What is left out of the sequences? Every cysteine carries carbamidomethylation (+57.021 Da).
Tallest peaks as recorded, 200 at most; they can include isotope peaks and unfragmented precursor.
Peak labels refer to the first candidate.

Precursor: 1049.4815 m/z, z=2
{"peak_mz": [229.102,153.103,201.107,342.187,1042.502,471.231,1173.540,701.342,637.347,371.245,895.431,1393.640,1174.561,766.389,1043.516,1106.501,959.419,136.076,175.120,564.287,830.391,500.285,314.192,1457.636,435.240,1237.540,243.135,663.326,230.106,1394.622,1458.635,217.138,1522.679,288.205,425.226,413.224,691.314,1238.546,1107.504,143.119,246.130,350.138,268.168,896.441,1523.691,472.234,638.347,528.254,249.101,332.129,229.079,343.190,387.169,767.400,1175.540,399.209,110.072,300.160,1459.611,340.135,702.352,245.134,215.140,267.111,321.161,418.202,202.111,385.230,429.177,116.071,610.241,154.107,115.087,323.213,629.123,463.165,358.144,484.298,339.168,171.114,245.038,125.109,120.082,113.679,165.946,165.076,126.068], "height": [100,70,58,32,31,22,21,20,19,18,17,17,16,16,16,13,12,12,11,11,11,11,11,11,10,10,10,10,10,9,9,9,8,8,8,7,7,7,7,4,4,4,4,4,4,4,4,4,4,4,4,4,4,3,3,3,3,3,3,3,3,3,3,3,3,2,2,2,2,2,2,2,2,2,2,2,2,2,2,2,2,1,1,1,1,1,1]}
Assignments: {"110.072": "Imm-H", "120.082": "Imm-F", "136.076": "Imm-Y", "143.119": "a2", "153.103": "b2-H2O", "154.107": "b2-H2O 13C", "171.114": "b2", "175.120": "y1", "268.168": "b3", "288.205": "y2", "300.160": "int IEG", "332.129": "int EGY-H2O", "342.187": "int PMI", "343.190": "int PMI 13C", "350.138": "int EGY", "371.245": "y3-CH4SO", "399.209": "b4", "435.240": "y3", "471.231": "int PMIE", "472.234": "int PMIE 13C", "500.285": "y4-CH4SO", "528.254": "int PMIEG", "564.287": "y4", "637.347": "y5-CH4SO", "638.347": "y5-CH4SO 13C", "691.314": "int PMIEGY", "701.342": "y5", "766.389": "y6-CH4SO", "830.391": "y6", "895.431": "y7-CH4SO", "896.441": "y7-CH4SO 13C", "959.419": "y7", "1042.502": "y8-CH4SO", "1106.501": "y8", "1107.504": "y8 13C", "1173.540": "y9-CH4SO", "1237.540": "y9", "1238.546": "y9 13C", "1393.640": "y11-CH4SO", "1457.636": "y11", "1458.635": "y11 13C", "1522.679": "y12-CH4SO", "1523.691": "y12-CH4SO 13C"}
Call: AVPMIEGYMFEEHEM(ox)IR
P(correct): 99%
Error: +5.5 ppm; Share of listed intensity explained: 59%; Protein: Protein unc-45 homolog A (UNC45A, Q9H3U1); Residues: 776-792; Protein's organism: Homo sapiens

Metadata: Derived from Homo sapiens. Enzyme: trypsin. The data were collected using HCD fragmentation.